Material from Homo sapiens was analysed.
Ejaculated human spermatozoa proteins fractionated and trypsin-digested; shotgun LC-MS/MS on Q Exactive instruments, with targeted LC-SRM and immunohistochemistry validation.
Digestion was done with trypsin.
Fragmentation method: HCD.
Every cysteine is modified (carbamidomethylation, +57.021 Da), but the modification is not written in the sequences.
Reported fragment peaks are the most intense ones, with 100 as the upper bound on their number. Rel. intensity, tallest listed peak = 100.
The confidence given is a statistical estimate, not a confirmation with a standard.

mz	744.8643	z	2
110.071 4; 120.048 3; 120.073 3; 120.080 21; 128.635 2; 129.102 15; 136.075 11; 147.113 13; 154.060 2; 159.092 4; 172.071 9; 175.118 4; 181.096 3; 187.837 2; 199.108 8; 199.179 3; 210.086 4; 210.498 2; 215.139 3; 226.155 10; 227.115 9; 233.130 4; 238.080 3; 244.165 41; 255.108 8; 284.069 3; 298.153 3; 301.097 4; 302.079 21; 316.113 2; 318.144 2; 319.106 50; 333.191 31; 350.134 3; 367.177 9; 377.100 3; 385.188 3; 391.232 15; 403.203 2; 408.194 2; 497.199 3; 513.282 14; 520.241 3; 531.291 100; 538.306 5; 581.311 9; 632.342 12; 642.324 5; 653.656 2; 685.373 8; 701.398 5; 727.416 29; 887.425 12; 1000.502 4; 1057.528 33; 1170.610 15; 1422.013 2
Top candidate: NGM[+15.9949]IGLSDFFFPK
Probability: 0.99
Lower-ranked matches: none close
Matched intensity: 49%
Bond coverage: 10 of 12
Protein match: Ropporin-1-like protein (ROPN1L, Q96C74)
Species: Homo sapiens
Neutral mass: 1487.714 Da
Residues whose order the peaks leave open: N1-G2, S7-D8
Peak assignments: {"147.113": "y1", "244.165": "y2", "391.232": "y3", "538.306": "y4", "685.373": "y5", "887.425": "y7", "1000.502": "y8", "1057.528": "y9", "1170.610": "y10", "172.071": "b2", "319.106": "b3", "129.102": "y1-H2O", "226.155": "y2-H2O", "154.060": "b2-H2O", "255.108": "b3-CH4SO", "301.097": "b3-H2O", "302.079": "b3-NH3", "318.144": "internal GM[+15.9949]I", "350.134": "internal SDF", "497.199": "internal SDFF", "120.080": "F immonium"}